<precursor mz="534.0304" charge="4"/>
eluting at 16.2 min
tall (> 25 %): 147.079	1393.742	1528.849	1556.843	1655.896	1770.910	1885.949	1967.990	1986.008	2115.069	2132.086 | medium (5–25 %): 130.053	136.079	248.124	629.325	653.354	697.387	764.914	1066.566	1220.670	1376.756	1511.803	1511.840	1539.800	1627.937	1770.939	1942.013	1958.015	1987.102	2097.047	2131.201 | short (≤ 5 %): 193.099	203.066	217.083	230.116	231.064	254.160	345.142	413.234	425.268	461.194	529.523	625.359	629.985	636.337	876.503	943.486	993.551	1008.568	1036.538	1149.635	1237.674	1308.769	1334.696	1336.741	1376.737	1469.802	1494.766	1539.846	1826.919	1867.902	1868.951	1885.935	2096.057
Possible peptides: {"RPGRGEPRFIAVGYVDDTQ": "99%"}
Modifications: none
Chemical formula: C93H145N29O29
Matched intensity: 43%
Backbone bonds with an ion: 10 of 18
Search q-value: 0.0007
Order not shown by the fragments: R1-P2, G3-E6, P7-A11
Identified fragments: y1+ = 147.079; y2-H2O+ = 230.116; y2+ = 248.124; b2+ = 254.160; y3-H2O+ = 345.142; b11+++ = 413.234; prec-H2O++++ = 529.523; b17+++ = 629.325; b6+ = 653.354; b13++ = 697.387; b17++ = 943.486; b9-NH3+ = 1036.538; b10-NH3+ = 1149.635; b11-NH3+ = 1220.670; b11+ = 1237.674; a12+ = 1308.769; b12+ = 1336.741; b13-NH3+ = 1376.756; a14+ = 1528.849; b14-NH3+ = 1539.800; b14+ = 1556.843; b15+ = 1655.896; b16+ = 1770.939; b17-NH3+ = 1868.951; b17+ = 1885.949

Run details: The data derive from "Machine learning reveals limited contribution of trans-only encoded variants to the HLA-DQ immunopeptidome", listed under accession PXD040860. Organism(s): Homo sapiens. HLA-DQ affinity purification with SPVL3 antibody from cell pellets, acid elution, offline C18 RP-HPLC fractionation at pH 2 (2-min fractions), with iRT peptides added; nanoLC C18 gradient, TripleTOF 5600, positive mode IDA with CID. The sample: run type: fraction series; strain: IHW09084; material: HLA-homozygous B lymphoblastoid cells; medium: RPMI with 15% fetal bovine serum and sodium pyruvate; extract: HLA-DQ-bound peptides (SPVL3 antibody affinity eluate); fraction: RP-HPLC fraction 21. The peptides went into the measurement without being digested by a protease. Spectra from TripleTOF 5600.